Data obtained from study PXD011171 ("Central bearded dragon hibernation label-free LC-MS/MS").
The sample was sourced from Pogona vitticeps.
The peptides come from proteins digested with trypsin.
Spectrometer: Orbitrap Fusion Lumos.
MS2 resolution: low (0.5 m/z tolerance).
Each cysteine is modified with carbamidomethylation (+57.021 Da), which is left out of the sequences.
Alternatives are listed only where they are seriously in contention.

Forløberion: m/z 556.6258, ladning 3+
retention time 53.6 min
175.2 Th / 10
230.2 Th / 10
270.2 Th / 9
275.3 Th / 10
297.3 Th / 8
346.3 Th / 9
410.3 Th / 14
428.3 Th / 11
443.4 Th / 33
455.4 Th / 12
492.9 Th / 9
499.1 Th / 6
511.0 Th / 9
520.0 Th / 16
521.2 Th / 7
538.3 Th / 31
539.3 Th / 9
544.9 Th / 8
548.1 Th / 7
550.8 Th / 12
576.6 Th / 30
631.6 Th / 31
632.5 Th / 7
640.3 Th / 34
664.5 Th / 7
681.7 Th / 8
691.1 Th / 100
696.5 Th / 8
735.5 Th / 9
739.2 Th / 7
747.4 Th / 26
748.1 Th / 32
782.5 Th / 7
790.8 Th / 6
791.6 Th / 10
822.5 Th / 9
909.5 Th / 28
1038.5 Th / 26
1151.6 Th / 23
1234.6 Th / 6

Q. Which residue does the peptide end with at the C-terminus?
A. Lysine, K.

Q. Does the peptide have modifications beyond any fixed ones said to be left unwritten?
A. Nope.

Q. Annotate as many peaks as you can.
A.
mz,ion
735.5,y_6
822.5,y_7
909.5,y_8
455.4,y_8^2
1038.5,y_9
520.0,y_9^2
1151.6,y_10
576.6,y_10^2
640.3,y_11^2
691.1,y_12^2
747.4,y_13^2
790.8,y_14^2
175.2,b_2
270.2,b_3-H2O
550.8,precursor-H2O^3

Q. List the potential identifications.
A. SSLTQLESSTSRMIK (very high)

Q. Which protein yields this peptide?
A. Titin (TTN, A0ABM5EUM0), residues 35203 to 35217.